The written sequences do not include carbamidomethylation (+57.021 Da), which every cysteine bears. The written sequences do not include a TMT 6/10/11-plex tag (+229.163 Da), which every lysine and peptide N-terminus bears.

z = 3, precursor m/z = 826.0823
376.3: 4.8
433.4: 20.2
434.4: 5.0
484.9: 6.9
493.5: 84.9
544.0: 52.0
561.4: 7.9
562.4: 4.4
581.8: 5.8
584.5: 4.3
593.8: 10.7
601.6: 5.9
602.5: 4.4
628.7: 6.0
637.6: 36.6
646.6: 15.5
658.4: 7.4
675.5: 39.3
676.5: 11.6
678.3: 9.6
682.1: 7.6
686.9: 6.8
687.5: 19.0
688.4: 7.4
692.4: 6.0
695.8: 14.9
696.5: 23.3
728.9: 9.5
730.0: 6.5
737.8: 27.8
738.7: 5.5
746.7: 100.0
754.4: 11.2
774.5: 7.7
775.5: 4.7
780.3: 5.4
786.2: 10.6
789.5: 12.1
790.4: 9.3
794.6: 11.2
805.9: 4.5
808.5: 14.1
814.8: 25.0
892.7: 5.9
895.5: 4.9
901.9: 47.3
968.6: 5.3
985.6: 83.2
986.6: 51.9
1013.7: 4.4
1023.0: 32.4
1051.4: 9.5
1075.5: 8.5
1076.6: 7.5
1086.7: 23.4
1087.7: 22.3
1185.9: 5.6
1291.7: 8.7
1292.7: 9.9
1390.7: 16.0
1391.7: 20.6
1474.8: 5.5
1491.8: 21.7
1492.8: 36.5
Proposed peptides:
#1 QNESTN(deam)GNSEVTPNVNQGK (0.70)
#2 QNESTNGN(deam)SEVTPNVNQGK (0.20)
Too few site-determining ions to place the modification firmly.
What each peak is (top candidate): y1 = 376.3; y2 = 433.4; y2 isotope = 434.4; y7++ = 493.5; y8++ = 544.0; y3 = 561.4; b9++ = 581.8; y9++ = 593.8; b10-H2O++ = 637.6; b10++ = 646.6; y4 = 675.5; y4 isotope = 676.5; b11-H2O++ = 686.9; y11-H2O++ = 692.4; b11++ = 695.8; b12++ = 746.7; y5 = 774.5; y5 isotope = 775.5; b5 = 789.5; b15-H2O++ = 892.7; b15++ = 901.9; y7-NH3 = 968.6; y7 = 985.6; y7 isotope = 986.6; b17-H2O++ = 1013.7; b8 = 1075.5; y8 = 1086.7; y9 = 1185.9; b10 = 1291.7; b11 = 1390.7; b12-NH3 = 1474.8; b12 = 1491.8

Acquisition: Source species: Homo sapiens. Conditions of this sample: run type: fraction series; strain: Jurkat; material: cells; health: T-cell acute lymphoblastic leukemia cell line; time: 4 hours; tmt channels: vehicle (DMSO) x3, ALV1 1 µM, ALV2 1 µM; fraction: 20. Protein digestion was performed with trypsin. Acquired on Orbitrap Fusion Lumos with CID. Fragment tolerance: 0.5 m/z.